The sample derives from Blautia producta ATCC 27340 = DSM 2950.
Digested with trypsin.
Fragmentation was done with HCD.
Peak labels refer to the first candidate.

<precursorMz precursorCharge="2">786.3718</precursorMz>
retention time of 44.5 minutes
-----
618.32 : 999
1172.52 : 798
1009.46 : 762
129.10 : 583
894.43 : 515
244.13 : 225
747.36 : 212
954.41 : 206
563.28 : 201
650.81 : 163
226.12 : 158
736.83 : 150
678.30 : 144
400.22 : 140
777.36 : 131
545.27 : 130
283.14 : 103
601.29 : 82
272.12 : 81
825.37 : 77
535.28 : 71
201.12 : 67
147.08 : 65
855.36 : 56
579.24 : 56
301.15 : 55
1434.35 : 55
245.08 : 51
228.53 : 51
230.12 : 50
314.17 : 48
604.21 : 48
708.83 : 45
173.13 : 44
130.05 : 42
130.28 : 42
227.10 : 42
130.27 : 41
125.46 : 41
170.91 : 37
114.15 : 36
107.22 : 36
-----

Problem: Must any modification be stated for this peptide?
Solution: No, there is none to report.

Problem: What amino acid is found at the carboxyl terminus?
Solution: The residue is arginine (R).

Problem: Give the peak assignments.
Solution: 618.32 (y(6)), 747.36 (y(7) +E), 894.43 (y(8) +F), 1009.46 (y(9) +D), 1172.52 (y(10) +Y), 650.81 (y(11)^2+ +K), 736.83 (y(13)^2+ +GD), 272.12 (b(3) +VGD), 400.22 (b(4) +K), 563.28 (b(5) +Y), 678.30 (b(6) +D), 825.37 (b(7) +F), 601.29 (y(6)-NH3), 545.27 (b(5)-H2O), 129.10 (a(2)), 244.13 (a(3)), 535.28 (a(5)), 777.36 (p-H2O^2+), 227.10 (EP internal), 301.15 (GDK internal)

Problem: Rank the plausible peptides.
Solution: VGDKYDFEPGTTSR
Confidence: 99%

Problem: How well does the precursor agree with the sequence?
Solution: The m/z calculates to 786.3705, so the error is +1.7 ppm.

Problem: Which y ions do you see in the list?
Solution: y6, y7, y8, y9, y10, y11 and y13.

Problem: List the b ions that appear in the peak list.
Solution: b3, b4, b5, b6 and b7.